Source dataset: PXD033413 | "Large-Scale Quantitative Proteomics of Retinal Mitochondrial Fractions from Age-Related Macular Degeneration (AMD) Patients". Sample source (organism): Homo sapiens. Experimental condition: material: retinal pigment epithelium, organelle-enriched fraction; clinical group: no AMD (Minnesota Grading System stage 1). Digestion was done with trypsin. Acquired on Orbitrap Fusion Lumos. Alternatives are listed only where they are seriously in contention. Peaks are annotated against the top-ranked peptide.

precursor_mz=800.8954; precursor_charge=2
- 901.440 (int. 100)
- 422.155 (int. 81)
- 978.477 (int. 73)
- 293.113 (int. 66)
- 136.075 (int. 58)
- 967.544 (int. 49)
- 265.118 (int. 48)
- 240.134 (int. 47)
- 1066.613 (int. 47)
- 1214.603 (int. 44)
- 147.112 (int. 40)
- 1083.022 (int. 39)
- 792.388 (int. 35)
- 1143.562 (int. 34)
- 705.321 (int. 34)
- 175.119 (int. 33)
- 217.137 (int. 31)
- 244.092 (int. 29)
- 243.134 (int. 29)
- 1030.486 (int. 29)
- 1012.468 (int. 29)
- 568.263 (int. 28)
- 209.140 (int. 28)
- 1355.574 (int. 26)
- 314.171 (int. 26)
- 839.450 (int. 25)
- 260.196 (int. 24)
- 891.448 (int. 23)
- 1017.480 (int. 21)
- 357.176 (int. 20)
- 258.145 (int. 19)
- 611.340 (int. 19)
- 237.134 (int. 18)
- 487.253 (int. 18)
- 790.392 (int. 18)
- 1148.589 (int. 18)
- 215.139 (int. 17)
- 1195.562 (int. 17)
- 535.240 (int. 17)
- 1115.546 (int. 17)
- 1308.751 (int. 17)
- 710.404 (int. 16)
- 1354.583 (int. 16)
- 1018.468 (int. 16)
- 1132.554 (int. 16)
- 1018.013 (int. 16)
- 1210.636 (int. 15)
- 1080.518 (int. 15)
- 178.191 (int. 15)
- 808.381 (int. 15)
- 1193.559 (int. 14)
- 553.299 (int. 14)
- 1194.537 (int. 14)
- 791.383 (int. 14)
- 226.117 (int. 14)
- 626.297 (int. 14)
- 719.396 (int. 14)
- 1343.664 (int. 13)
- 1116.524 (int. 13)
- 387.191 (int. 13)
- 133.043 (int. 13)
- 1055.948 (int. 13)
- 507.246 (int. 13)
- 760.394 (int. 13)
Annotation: immonium Y 136.075, y1 147.112, b3-H2O 240.134, b3 258.145, int. LEA 314.171, b4 387.191, int. YEE 422.155, b6-H2O 553.299, y4 568.263, int. PVHYE 626.297, y5 705.321, p-NH3++ 792.388, y7 901.440, y8-H2O 1012.468, y8 1030.486, y9 1143.562, y10 1214.603, y11 1343.664
Hits:
- GSLEALEPVHYEEK (0.99)
PTMs: none
Chemical formula: C71H109N17O25
Theoretical neutral mass: 1599.7781 Da
Precursor error: -1.1 ppm
Share of listed intensity explained: 38%
Bond coverage: 8 of 13
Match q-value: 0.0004
Organism: Homo sapiens
Neutral mass: 1599.776 Da
Specificity: one end was not made by the enzyme
Residues whose order the peaks leave open: G1-L3, P8-V9, Y11-E13